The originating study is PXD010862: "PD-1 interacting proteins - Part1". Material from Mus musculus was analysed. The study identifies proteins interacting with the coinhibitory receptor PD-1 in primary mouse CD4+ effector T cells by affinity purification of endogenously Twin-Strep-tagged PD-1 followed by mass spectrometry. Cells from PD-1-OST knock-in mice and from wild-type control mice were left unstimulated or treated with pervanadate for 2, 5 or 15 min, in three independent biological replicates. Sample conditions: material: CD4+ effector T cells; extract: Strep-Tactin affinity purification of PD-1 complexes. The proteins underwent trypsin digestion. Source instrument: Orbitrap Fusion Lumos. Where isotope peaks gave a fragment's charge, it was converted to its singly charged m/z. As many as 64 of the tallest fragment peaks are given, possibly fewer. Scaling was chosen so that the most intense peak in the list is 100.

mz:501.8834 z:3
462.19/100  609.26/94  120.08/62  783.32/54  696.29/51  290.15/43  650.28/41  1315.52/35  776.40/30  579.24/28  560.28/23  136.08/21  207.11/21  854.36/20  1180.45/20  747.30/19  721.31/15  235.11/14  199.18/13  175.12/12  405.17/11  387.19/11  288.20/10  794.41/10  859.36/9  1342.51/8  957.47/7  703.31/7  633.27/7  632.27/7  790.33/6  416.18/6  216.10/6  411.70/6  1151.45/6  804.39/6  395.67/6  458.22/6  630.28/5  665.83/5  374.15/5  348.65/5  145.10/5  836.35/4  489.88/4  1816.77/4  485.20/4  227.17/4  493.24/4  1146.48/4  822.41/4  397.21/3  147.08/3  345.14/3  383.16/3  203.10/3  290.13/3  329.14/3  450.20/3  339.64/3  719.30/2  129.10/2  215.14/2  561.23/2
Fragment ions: {"y1 +R": 175.12, "y2 +D": 290.15, "y3 +D": 405.17, "y4 +G": 462.19, "y5 +F": 609.26, "y6 +S": 696.29, "y6^2": 348.65, "y7 +S": 783.32, "y8 +A": 854.36, "b2 +FS": 235.11, "b4 +SQ": 450.20, "b5 +E": 579.24, "b6 +A": 650.28, "b7 +A": 721.31, "y6-18^2": 339.64, "y7-18^2": 383.16, "y8-18": 836.35, "b5-18": 561.23, "b6-18": 632.27, "b8-18": 790.33, "a2": 207.11, "internal SQ": 216.10, "internal QEA": 329.14, "internal SQE": 345.14, "internal SQEA": 416.18, "F immonium": 120.08}
Possible peptides:
1. FSSQEAASSFGDDR (high)
Modifications: none | Chemical formula: C62H90N18O26 | Error: +0.7 ppm | Matched intensity: 66% | Bond coverage: 11 of 13 | Measured neutral mass: 1502.628 Da | Order not shown by the fragments: F1-S2, S3-Q4